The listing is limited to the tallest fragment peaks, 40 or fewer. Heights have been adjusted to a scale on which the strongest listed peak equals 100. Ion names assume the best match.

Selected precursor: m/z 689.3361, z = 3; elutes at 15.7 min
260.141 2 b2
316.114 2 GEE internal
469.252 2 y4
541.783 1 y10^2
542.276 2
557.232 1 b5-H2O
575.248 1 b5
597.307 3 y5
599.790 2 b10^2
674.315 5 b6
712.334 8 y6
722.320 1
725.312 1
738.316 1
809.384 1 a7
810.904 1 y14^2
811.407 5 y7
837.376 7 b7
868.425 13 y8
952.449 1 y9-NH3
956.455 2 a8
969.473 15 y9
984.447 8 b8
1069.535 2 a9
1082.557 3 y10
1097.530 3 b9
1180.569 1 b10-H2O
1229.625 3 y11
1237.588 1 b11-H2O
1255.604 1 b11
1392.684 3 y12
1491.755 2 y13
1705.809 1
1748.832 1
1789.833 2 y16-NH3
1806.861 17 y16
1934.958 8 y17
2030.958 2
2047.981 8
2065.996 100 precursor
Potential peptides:
1) MKGEEVYFLTGVDQHGQK [0.99]
Modified residues: none; Elemental formula: C91H140N24O29S; Error: -3.6 ppm; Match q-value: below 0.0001; Taxon: Akkermansia muciniphila

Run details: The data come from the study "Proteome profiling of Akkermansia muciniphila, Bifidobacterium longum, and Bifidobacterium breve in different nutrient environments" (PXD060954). Source species: Akkermansia muciniphila ATCC BAA-835. Recorded for this sample: strain: ATCC BAA-835; treatment: monoculture; medium: BHI base medium; material: cell pellet; time: 24 h. Enzymatic digestion was performed using trypsin. Instrument | timsTOF Pro.